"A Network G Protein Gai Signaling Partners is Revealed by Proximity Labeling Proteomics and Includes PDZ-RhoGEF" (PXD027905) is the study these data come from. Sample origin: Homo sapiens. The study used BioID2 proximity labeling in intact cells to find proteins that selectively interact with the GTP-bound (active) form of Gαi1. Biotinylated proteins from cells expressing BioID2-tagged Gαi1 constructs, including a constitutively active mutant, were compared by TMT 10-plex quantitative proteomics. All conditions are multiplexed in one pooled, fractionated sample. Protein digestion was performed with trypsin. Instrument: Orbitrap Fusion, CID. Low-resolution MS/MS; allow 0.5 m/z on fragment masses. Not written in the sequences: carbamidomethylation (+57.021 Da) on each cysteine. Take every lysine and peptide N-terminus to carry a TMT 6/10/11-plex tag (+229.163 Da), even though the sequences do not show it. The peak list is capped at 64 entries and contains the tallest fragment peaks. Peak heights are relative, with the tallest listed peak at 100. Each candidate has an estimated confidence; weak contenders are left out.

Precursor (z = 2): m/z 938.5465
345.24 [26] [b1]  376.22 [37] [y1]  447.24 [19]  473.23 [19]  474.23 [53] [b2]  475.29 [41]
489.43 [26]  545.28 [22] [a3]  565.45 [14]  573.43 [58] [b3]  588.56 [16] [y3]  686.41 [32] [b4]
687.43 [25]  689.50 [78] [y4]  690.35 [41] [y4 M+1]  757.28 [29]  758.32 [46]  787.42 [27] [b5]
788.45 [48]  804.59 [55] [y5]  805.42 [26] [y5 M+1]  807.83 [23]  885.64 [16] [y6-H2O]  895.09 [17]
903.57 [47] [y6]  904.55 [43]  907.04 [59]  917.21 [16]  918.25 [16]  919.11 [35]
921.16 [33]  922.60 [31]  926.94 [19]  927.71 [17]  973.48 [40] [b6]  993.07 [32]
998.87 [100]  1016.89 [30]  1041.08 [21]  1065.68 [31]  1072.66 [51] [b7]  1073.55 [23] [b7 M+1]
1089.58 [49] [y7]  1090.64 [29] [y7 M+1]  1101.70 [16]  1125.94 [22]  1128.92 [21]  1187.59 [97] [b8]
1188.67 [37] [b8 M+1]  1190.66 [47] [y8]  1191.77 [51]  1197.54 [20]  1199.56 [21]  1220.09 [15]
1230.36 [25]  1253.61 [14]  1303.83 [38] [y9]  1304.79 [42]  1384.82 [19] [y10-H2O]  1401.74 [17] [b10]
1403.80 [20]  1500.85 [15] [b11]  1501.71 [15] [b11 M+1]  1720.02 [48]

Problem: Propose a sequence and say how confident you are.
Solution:
  DEVITWVDTIVK: 0.99

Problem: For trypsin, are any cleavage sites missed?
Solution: No missed sites.